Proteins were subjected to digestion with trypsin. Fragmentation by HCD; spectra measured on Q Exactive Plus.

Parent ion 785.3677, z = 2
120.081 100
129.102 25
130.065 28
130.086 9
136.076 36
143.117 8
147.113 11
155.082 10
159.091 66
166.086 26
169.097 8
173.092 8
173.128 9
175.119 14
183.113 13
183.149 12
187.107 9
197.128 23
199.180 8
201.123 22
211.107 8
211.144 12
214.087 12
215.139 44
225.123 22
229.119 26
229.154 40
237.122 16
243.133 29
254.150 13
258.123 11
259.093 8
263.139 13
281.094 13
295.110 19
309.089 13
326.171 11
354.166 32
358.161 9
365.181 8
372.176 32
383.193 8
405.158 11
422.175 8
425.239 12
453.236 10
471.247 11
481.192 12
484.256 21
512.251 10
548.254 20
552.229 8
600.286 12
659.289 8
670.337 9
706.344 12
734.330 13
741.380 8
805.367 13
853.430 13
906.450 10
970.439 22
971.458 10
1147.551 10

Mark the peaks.
120.081 is Imm-F, 155.082 is PG internal, 159.091 is Imm-W, 166.086 is y1, 201.123 is EV-CO internal, 211.107 is EV-H2O internal, 215.139 is a2, 225.123 is b2-H2O, 229.119 is EV internal, 237.122 is y2, 243.133 is b2, 254.150 is PGV internal, 258.123 is WA internal, 295.110 is FM(ox) internal, 326.171 is VEP internal, 354.166 is b3-H2O, 358.161 is EVE internal, 372.176 is b3, 383.193 is VEPG internal, 405.158 is M(ox)WA internal, 453.236 is b4-H2O, 471.247 is b4, 481.192 is FM(ox)W internal, 548.254 is PGVFM(ox) internal, 552.229 is y4-H2O, 600.286 is b5, 734.330 is PGVFM(ox)W internal, 853.430 is b8, 906.450 is y8-CH4SO, 970.439 is y8

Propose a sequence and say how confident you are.
EIEVEPGVFM(ox)WAF [very high, 98%]

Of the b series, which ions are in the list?
b2, b3, b4, b5 and b8.